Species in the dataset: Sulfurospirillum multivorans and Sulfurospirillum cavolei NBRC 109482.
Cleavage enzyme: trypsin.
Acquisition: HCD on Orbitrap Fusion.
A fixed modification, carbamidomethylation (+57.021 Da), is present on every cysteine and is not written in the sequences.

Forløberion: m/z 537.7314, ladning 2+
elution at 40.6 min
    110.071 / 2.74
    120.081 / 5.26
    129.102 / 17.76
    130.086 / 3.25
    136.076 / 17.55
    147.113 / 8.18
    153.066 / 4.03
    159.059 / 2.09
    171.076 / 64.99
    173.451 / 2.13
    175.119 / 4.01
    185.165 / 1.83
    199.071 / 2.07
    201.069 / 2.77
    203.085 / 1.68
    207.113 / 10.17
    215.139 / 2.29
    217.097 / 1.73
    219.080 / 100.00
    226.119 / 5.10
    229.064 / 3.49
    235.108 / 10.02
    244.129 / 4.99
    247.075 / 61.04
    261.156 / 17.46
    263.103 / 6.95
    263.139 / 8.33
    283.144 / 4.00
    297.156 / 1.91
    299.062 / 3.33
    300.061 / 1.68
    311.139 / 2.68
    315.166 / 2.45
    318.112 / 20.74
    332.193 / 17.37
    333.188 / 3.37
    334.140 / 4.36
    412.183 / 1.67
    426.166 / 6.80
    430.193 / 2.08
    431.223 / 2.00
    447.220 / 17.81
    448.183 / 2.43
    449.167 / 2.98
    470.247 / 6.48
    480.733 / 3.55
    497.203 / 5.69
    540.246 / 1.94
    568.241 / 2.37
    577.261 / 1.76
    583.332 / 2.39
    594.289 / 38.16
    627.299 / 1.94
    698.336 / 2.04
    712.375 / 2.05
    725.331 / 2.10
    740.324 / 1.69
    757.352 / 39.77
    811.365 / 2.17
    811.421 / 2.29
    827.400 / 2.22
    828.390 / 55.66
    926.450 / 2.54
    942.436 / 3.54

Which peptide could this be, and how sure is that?
* DMAYFDANK	confident, 99%

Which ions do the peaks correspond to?
219.080 a2 | 247.075 b2 | 828.390 y7 | 757.352 y6 | 594.289 y5 | 318.112 b3 | 447.220 y4 | 129.102 y1-H2O | 136.076 imm(Y) | 261.156 y2 | 332.193 y3 | 207.113 AY-CO internal | 235.108 AY internal | 147.113 y1 | 263.103 FD internal | 426.166 YFD internal | 497.203 AYFD internal | 120.081 imm(F) | 244.129 y2-NH3 | 334.140 FDA internal | 283.144 YF-CO internal | 229.064 b2-H2O | 130.086 y1-NH3 | 311.139 YF internal | 315.166 y3-NH3 | 448.183 FDAN internal | 811.365 y7-NH3 | 430.193 y4-NH3 | 577.261 y5-NH3 | 740.324 y6-NH3 | 203.085 MA internal

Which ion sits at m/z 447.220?
m/z 447.220 is due to y4, that is, the last 4 residues (DANK), charge 1+.

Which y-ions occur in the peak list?
y1, y2, y3, y4, y5, y6 and y7.

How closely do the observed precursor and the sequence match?
Calculated m/z 537.7317 implies an error of -0.5 ppm.

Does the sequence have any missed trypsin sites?
Zero missed sites.